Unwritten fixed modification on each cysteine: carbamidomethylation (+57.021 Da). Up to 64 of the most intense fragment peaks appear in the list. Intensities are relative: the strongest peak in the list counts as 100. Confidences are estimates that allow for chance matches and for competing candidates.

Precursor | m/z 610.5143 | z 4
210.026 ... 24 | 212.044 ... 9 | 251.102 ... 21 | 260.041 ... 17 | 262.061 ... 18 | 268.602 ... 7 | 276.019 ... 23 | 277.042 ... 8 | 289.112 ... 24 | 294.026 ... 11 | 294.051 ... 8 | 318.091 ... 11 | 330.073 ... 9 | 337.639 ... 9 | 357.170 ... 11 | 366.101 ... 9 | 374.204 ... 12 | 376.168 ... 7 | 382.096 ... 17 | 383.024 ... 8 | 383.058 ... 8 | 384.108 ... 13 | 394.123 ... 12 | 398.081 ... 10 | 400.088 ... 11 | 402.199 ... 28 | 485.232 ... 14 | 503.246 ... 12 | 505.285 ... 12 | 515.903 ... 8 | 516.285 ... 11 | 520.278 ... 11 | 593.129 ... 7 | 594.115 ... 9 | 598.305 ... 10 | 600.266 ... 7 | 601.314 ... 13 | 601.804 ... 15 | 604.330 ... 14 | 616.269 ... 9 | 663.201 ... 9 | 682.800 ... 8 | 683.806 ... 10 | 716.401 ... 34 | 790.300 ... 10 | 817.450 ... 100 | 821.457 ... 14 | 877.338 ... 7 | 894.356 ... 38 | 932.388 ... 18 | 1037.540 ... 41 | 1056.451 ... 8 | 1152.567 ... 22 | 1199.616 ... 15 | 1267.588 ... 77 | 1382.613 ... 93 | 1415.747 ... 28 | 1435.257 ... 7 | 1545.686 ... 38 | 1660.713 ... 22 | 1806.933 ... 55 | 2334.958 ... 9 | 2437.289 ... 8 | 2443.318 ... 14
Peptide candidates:
- DGNNKSYDYDDDSEISFRGNK (0.90)
Formula: C101H147N29O42
Error: +0.9 ppm
Cleavages seen: 8 of 20
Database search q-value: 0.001
Taxon: Saccharomyces cerevisiae
Observed mass: 2438.028 Da
Order not shown by the fragments: D1-S6, S13-E14, I15-K21
Peaks accounted for: y7 = 821.457 | y9 = 1037.540 | y10 = 1152.567 | y11 = 1267.588 | y12 = 1382.613 | y13 = 1545.686 | y13 3+ = 515.903 | y14 = 1660.713 | b6 = 616.269 | b8 = 894.356 | y5-NH3 = 604.330 | y12-H2O 2+ = 682.800 | b8-NH3 = 877.338 | internal DDS = 318.091 | internal DYD = 394.123

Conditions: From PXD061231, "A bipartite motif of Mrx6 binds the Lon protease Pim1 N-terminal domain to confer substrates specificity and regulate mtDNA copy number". In terms of species, the sample is from Saccharomyces cerevisiae. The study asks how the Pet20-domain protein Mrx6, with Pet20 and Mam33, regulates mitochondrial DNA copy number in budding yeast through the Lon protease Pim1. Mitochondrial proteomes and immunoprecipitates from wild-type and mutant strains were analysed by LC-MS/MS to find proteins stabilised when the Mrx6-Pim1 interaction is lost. Sample details: material: mitochondria. enzyme=trypsin. Instrument used: impact II. Where isotope peaks gave a fragment's charge, it was converted to its singly charged m/z.